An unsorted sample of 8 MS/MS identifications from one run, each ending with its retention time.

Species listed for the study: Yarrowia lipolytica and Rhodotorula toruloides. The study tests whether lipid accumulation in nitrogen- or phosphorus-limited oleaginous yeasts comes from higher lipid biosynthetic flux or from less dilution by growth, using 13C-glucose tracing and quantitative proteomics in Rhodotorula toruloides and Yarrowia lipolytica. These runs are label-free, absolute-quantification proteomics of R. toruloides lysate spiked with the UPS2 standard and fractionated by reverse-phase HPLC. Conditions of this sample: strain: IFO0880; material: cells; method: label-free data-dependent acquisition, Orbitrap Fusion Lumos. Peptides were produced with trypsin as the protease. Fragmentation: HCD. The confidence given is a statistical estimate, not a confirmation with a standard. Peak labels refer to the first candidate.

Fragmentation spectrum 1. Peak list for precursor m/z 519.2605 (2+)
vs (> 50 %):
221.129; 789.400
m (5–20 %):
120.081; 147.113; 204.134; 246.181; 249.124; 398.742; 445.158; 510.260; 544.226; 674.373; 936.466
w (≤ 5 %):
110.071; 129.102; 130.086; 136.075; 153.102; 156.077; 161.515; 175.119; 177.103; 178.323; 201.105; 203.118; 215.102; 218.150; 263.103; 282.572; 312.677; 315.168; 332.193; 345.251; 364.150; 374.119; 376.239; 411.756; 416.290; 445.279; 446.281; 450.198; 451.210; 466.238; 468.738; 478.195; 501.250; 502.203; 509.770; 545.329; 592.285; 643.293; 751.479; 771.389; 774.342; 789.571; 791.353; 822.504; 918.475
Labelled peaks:
147.113 y1 +K
246.181 y2 +V
345.251 y3 +V
416.290 y4 +A
545.329 y5 +E
674.373 y6 +E
789.400 y7 +D
936.466 y8 +F
468.738 y8(2+)
249.124 b2 +TF
364.150 b3 +D
129.102 y1-H2O
130.086 y1-NH3
771.389 y7-H2O
221.129 a2
510.260 prec-H2O(2+)
263.103 int FD
374.119 int DEE
445.158 int DEEA
120.081 Imm-F
Peptide call: TFDEEAVVK
Estimated probability: 99%
Competing matches: n/a
RT (min): 38.5

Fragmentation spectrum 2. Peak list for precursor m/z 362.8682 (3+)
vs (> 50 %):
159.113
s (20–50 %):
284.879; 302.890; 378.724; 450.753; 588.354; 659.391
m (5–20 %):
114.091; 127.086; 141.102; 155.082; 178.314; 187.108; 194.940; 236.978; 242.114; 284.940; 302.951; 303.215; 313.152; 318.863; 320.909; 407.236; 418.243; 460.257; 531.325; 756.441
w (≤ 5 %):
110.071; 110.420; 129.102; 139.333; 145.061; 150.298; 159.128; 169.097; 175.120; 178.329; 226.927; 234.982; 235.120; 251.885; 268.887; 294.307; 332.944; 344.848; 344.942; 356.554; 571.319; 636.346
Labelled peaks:
303.215 y2 +RK
418.243 y3 +D
531.325 y4 +I
588.354 y5 +G
659.391 y6 +A
756.441 y7 +P
378.724 y7(2+)
407.236 y8(2+) +G
450.753 y9(2+) +S
187.108 b2 +SV
129.102 y1-H2O
571.319 y5-NH3
169.097 b2-H2O
313.152 b4-H2O
159.113 a2
127.086 int GP-CO
145.061 int SG
155.082 int GP
242.114 int SGP
Peptide call: SVSGPAGIDRK
Estimated probability: 99%
Competing matches: n/a
RT (min): 19.1

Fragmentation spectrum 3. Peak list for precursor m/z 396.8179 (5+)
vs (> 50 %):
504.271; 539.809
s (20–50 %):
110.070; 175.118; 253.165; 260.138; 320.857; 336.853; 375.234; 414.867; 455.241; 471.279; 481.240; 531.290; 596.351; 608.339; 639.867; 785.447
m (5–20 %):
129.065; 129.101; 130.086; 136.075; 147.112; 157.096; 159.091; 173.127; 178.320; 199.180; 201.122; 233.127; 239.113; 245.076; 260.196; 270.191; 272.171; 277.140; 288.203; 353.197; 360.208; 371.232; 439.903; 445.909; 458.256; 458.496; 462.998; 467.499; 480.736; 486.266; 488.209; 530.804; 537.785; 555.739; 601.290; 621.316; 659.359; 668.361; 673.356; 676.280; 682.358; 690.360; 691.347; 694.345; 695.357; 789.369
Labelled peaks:
175.118 y1 +R
288.203 y2 +L
375.234 y3 +S
504.271 y4 +E
785.447 y7 +PAL
471.279 y8(2+) +R
539.809 y9(2+) +H
360.208 y9(3+)
596.351 y10(2+) +L
639.867 y11(2+) +S
270.191 b2 +LR
486.266 b4 +ES
601.290 b5 +D
789.369 b7 +TS
682.358 b12(2+)
455.241 b12(3+)
530.804 y9-H2O(2+)
531.290 y9-NH3(2+)
253.165 b2-NH3
673.356 b12-H2O(2+)
173.127 int SL-CO
201.122 int SL
488.209 int RESD
110.070 Imm-H
Peptide call: LRESDTSLHRPALESLR
Estimated probability: 99%
Competing matches: n/a
RT (min): 37.1

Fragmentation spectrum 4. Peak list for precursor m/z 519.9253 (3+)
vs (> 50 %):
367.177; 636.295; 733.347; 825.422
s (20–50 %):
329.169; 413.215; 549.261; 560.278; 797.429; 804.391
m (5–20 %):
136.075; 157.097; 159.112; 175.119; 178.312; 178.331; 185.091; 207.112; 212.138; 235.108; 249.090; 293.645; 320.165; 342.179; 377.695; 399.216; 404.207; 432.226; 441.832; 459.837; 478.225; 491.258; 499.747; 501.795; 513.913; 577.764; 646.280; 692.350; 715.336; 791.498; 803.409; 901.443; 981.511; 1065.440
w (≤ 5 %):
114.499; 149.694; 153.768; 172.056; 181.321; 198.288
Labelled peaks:
175.119 y1 +R
478.225 y4 +SSE
549.261 y5 +A
636.295 y6 +S
733.347 y7 +P
367.177 y7(2+)
804.391 y8 +A
901.443 y9 +P
499.747 y10(2+) +P
692.350 y13(2+) +TRQ
560.278 b5
329.169 b6(2+) +P
377.695 b7(2+) +P
825.422 b8 +A
413.215 b8(2+)
715.336 y7-H2O
320.165 b6-H2O(2+)
404.207 b8-H2O(2+)
797.429 a8
157.097 int PS-CO
185.091 int PS
Peptide call: SSTRQPPAPSASSER
Estimated probability: 99%
Competing matches: n/a
RT (min): 15.2

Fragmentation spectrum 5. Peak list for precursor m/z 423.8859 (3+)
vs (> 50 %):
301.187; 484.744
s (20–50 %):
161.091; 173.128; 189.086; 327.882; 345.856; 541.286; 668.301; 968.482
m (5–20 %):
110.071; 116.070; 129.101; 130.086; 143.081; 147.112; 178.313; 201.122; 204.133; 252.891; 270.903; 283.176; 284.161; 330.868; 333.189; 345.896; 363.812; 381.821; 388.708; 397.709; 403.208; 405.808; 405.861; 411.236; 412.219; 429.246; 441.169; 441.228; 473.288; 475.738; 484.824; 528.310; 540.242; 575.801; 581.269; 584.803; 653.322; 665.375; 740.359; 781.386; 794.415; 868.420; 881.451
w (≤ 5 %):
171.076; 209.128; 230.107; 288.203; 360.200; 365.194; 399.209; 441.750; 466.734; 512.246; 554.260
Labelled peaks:
147.112 y1 +K
204.133 y2 +G
301.187 y3 +P
429.246 y4 +Q
528.310 y5 +V
665.375 y6 +H
333.189 y6(2+)
794.415 y7 +E
397.709 y7(2+)
881.451 y8 +S
441.228 y8(2+)
968.482 y9 +S
484.744 y9(2+)
541.286 y10(2+) +I
584.803 y11(2+) +S
189.086 b2 +TS
129.101 y1-H2O
130.086 y1-NH3
283.176 y3-H2O
411.236 y4-H2O
412.219 y4-NH3
388.708 y7-H2O(2+)
475.738 y9-H2O(2+)
575.801 y11-H2O(2+)
171.076 b2-H2O
284.161 b3-H2O
161.091 a2
173.128 int SI-CO
201.122 int SI
365.194 int HVQ
110.071 Imm-H
Peptide call: TSISSEHVQPGK
Estimated probability: 99%
Competing matches: n/a
RT (min): 18.6

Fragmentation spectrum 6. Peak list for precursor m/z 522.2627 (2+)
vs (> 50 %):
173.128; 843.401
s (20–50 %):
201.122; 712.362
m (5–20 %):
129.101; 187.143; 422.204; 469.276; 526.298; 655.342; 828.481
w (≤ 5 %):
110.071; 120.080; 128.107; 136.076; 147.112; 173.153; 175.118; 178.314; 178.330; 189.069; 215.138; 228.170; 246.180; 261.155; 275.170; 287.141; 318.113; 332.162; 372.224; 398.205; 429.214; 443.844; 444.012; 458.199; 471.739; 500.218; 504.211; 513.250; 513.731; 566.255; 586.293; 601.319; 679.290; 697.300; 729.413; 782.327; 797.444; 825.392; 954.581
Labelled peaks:
147.112 y1 +K
275.170 y3 +GA
372.224 y4 +P
469.276 y5 +P
526.298 y6 +G
655.342 y7 +E
712.362 y8 +G
843.401 y9 +M
422.204 y9(2+)
471.739 y10(2+) +V
201.122 b2 +TV
332.162 b3 +M
129.101 y1-H2O
825.392 y9-H2O
500.218 b5-H2O
173.128 a2
189.069 int MG
318.113 int MGE
Peptide call: TVMGEGPPGAK
Estimated probability: 99%
Competing matches: n/a
RT (min): 26.5

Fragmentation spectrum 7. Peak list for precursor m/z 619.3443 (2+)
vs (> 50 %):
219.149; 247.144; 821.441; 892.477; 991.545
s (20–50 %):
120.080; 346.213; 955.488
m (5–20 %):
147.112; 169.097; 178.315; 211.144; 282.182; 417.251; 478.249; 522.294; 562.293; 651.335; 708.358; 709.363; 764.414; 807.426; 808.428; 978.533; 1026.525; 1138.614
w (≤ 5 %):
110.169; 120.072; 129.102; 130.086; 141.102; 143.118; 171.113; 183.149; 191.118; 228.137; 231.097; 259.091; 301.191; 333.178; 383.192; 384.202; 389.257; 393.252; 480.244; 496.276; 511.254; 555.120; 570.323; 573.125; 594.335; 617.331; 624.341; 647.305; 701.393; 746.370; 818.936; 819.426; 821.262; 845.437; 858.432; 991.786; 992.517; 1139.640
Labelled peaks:
147.112 y1 +K
393.252 y3 +FV
522.294 y4 +E
651.335 y5 +E
764.414 y6 +L
821.441 y7 +G
892.477 y8 +A
991.545 y9 +V
496.276 y9(2+)
1138.614 y10 +F
247.144 b2 +VF
346.213 b3 +V
417.251 b4 +A
845.437 b8
992.517 b9 +F
129.102 y1-H2O
130.086 y1-NH3
219.149 a2
389.257 a4
143.118 int VA-CO
171.113 int VA
228.137 int VAG
231.097 int EE-CO
259.091 int EE
120.080 Imm-F
Peptide call: VFVAGLEEFVK
Estimated probability: 99%
Competing matches: n/a
RT (min): 78.3

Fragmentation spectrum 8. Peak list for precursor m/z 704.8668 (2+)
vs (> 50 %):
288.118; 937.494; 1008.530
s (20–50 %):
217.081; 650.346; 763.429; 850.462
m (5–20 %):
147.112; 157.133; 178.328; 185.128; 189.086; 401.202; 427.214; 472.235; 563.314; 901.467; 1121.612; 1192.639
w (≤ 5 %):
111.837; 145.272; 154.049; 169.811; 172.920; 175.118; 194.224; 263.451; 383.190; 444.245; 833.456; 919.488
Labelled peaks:
175.118 y1 +R
563.314 y5
650.346 y6 +S
763.429 y7 +L
850.462 y8 +S
937.494 y9 +S
1008.530 y10 +A
1121.612 y11 +L
1192.639 y12 +A
217.081 b2 +SE
288.118 b3 +A
401.202 b4 +L
472.235 b5 +A
919.488 y9-H2O
383.190 b4-H2O
189.086 a2
444.245 a5
157.133 int AL-CO
185.128 int AL
Peptide call: SEALASSLSSSTLR
Estimated probability: 99%
Competing matches: n/a
RT (min): 49.6